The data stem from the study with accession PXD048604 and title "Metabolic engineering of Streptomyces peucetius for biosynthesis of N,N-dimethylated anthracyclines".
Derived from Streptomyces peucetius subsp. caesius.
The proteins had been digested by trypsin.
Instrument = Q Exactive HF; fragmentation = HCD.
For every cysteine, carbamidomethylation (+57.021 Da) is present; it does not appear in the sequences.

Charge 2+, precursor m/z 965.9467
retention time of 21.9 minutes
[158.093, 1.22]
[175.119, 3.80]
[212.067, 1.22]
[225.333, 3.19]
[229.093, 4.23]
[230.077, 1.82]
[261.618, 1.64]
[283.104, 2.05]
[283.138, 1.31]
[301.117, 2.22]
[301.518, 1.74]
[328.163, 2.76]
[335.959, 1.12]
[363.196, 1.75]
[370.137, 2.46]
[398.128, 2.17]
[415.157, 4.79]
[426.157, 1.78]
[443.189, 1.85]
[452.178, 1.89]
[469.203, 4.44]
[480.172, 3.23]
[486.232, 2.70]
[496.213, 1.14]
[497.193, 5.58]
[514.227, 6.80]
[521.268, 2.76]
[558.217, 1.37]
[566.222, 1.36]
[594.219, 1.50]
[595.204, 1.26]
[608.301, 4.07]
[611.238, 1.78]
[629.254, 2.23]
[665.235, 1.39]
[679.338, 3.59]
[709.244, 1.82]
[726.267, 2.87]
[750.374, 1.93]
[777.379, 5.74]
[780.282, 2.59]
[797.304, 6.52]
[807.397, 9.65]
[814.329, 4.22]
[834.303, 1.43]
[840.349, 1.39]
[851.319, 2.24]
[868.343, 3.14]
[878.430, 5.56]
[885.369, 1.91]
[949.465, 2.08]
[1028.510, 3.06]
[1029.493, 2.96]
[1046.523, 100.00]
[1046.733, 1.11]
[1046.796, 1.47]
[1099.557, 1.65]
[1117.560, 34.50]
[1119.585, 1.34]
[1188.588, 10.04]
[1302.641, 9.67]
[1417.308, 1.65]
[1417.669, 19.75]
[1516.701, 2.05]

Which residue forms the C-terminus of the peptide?
R (arginine).

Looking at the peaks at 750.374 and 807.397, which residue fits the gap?
The observed gap, 57.023, agrees with the residue mass of glycine (G), 57.021.

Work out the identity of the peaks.
1046.523 = y_12 | 1117.560 = y_13 | 1417.669 = y_16 | 1188.588 = y_14 | 1302.641 = y_15 | 807.397 = y_9 | 514.227 = b_5 | 797.304 = b_8-NH3 | 878.430 = y_10 | 415.157 = b_4 | 229.093 = NN internal | 814.329 = b_8 | 608.301 = y_6 | 175.119 = y_1 | 679.338 = y_7 | 868.343 = b_9-NH3 | 1028.510 = y_12-H2O | 1029.493 = y_12-NH3 | 726.267 = b_7-NH3 | 328.163 = NNV internal | 521.268 = y_5 | 486.232 = a_5 | 629.254 = b_6 | 301.117 = b_3 | 398.128 = b_4-NH3 | 949.465 = y_11 | 283.104 = b_3-H2O | 750.374 = y_8 | 885.369 = b_9 | 443.189 = DNNV internal | 230.077 = DN internal | 611.238 = b_6-H2O | 363.196 = y_3 | 1099.557 = y_13-H2O | 158.093 = y_1-NH3 | 496.213 = b_5-H2O

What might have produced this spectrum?
ADNNVDNAAPAAGAASGTTSR, confident

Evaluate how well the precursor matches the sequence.
From the calculated m/z, 965.9461, an error of +0.6 ppm follows.